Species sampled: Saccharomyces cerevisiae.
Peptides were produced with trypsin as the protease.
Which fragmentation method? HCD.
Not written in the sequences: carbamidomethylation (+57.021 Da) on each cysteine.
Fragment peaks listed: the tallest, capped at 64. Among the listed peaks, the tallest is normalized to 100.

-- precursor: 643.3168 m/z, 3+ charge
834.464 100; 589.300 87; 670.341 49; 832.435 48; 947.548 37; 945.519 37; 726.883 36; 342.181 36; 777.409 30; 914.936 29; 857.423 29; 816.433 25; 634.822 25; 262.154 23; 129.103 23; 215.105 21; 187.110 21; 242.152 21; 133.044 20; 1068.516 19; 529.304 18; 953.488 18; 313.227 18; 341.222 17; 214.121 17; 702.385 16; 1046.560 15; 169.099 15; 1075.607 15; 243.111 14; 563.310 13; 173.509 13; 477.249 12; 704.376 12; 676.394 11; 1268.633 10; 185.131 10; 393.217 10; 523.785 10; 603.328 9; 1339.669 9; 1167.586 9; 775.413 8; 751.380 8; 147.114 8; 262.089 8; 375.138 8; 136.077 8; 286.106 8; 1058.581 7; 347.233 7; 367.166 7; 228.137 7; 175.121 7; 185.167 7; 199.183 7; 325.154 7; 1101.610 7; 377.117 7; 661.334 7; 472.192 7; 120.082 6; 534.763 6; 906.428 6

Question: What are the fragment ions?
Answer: y5 = 589.300 | y12++ = 670.341 | y13++ = 726.883 | y14++ = 777.409 | y16++ = 914.936 | y15++ = 857.423 | y7 = 816.433 | y11++ = 634.822 | y2 = 262.154 | b2 = 215.105 | a2 = 187.110 | imm(C(cam)) = 133.044 | y9 = 1068.516 | y8 = 953.488 | y6 = 702.385 | y8++ = 477.249 | y11 = 1268.633 | internal-LA = 185.131 | y12 = 1339.669 | y10 = 1167.586 | internal-CT = 262.089 | b3 = 375.138 | internal-NI = 228.137 | y1 = 175.121 | internal-DCT = 377.117 | y12-H2O++ = 661.334 | y9++ = 534.763 | y16-NH3++ = 906.428

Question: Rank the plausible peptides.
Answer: VDCTLATVDHNIPTESR (confidence 0.99)

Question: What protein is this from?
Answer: 3-isopropylmalate dehydratase (LEU1, P07264), residues 61 to 77.

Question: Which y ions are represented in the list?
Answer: y1, y2, y5, y6, y7, y8, y9, y10, y11, y12, y13, y14, y15 and y16.

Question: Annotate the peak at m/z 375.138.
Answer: That's b3 at m/z 375.138, in other words the first 3 residues (VDC), charge 1+.